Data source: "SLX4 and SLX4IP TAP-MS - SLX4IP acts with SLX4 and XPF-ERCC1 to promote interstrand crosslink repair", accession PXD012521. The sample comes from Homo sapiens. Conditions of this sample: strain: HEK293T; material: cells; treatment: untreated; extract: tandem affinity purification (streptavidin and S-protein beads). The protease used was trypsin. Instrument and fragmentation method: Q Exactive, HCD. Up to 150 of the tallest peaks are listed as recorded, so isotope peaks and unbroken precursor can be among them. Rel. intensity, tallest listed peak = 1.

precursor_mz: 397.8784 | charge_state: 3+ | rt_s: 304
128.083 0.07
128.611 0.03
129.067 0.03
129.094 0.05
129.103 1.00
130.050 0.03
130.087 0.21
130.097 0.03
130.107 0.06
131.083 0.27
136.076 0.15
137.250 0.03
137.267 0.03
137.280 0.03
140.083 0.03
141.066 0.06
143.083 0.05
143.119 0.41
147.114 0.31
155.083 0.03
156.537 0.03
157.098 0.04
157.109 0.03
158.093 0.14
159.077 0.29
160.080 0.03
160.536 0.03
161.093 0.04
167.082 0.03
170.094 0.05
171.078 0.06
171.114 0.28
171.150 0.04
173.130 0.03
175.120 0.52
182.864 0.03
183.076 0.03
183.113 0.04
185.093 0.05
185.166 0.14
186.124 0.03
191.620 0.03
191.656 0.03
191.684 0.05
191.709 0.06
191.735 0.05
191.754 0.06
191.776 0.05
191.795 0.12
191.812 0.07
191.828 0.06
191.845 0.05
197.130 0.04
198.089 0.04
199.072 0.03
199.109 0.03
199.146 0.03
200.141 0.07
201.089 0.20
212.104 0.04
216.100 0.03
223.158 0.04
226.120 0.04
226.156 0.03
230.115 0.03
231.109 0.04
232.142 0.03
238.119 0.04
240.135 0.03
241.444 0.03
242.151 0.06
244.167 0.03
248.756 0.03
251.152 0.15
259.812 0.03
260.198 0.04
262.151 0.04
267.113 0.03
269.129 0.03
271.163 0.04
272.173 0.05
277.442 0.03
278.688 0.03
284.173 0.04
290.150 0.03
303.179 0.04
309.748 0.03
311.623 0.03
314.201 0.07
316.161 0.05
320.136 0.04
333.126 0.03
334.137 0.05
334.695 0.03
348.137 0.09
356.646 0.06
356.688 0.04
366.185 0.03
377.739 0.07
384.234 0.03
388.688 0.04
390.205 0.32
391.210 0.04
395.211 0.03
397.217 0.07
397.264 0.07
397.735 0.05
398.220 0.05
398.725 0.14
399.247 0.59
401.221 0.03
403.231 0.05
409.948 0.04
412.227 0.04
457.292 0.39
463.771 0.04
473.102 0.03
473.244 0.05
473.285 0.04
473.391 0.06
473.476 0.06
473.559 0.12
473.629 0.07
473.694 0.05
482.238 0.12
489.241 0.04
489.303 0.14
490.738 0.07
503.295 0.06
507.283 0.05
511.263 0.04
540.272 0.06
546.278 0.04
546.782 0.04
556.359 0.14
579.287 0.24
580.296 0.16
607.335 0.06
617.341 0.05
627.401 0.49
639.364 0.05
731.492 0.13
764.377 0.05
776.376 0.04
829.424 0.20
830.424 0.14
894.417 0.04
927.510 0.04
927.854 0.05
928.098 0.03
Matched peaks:
143.12,a2
157.11,y1-H2O
158.09,y1-NH3
171.11,b2
175.12,y1
303.18,y2
503.30,y4
511.26,y8++
546.78,y9++
617.34,y5
764.38,y6
829.42,y7-CH4SO
830.42,y7-CH4SO 13C
Interpretation: VAKEM(+15.99)NLSQR
Conf.: 99%
Modified residues: oxidation on M5; Chemical formula: C48H86N16O17S; Error: +4.7 ppm; Intensity explained: 16%; Backbone bonds with an ion: 7 of 9; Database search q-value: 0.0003; Taxon: Homo sapiens